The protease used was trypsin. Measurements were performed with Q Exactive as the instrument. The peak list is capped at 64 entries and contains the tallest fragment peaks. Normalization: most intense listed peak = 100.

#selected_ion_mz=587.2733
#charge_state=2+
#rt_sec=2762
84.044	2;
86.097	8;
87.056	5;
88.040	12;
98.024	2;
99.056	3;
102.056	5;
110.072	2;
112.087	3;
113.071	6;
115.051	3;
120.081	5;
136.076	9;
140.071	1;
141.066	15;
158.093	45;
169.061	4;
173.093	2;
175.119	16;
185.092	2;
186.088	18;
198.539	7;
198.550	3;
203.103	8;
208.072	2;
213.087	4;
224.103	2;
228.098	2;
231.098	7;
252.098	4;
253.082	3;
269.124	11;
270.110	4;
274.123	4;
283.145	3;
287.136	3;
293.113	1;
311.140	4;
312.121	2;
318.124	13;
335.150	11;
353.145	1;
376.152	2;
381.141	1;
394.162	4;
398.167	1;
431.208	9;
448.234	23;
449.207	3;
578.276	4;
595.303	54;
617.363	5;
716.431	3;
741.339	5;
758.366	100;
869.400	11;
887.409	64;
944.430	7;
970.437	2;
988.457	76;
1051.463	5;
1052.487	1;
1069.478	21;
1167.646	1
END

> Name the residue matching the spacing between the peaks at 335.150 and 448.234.
The interval measures 113.084 and matches leucine or isoleucine (L/I), residue mass 113.084.

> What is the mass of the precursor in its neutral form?
That works out to 1172.532 Da: (m/z − 1.00728) × 2.

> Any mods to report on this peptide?
Yes. On the peptide: carbamidomethylation on C8.

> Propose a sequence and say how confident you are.
NATEYFLC(cam)R
Match confidence: almost certain, 99%

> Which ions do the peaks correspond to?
{"84.044": "immonium E-H2O", "86.097": "immonium L/I", "87.056": "a1+", "102.056": "immonium E", "112.087": "immonium R-NH3", "120.081": "immonium F", "136.076": "immonium Y", "158.093": "a2+", "169.061": "b2-NH3+", "173.093": "int. AT", "175.119": "y1+", "186.088": "b2+", "203.103": "int. TE-CO", "213.087": "int. TE-H2O", "231.098": "int. TE", "269.124": "b3-H2O+", "270.110": "b3-NH3+", "274.123": "int. LC(cam)", "283.145": "int. YF-CO", "287.136": "b3+", "293.113": "int. EY", "311.140": "int. YF", "318.124": "y2-NH3+", "335.150": "y2+", "376.152": "int. TEY-H2O", "394.162": "int. TEY", "398.167": "b4-H2O+", "431.208": "y3-NH3+", "448.234": "y3+", "595.303": "y4+", "741.339": "y5-NH3+", "758.366": "y5+", "869.400": "y6-H2O+", "887.409": "y6+", "988.457": "y7+"}